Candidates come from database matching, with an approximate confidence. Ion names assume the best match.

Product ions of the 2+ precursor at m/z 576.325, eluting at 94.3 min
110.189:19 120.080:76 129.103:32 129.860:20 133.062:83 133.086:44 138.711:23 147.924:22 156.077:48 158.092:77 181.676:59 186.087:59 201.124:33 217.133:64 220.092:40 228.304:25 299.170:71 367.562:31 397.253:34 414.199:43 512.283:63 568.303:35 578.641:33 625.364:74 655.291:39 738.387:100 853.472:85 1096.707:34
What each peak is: 156.077 [y1], 397.253 [y3], 512.283 [y4], 625.364 [y5], 853.472 [y7], 186.087 [b2], 299.170 [b3], 414.199 [b4], 158.092 [a2]
Candidates:
- NALDILDKLH - confident, 99%
Chemical formula: C51H86N14O16; Monoisotopic mass: 1150.6346 Da; Share of listed intensity explained: 41%; Precursor neutral mass: 1150.635 Da

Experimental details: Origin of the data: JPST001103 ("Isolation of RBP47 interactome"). Sample organism: Arabidopsis thaliana. Experimental condition: material: leaf; extract: anti-GFP immunoprecipitate, on-bead tryptic digest. Proteins were digested with trypsin. The mass spectrometer used for acquisition was LTQ Orbitrap.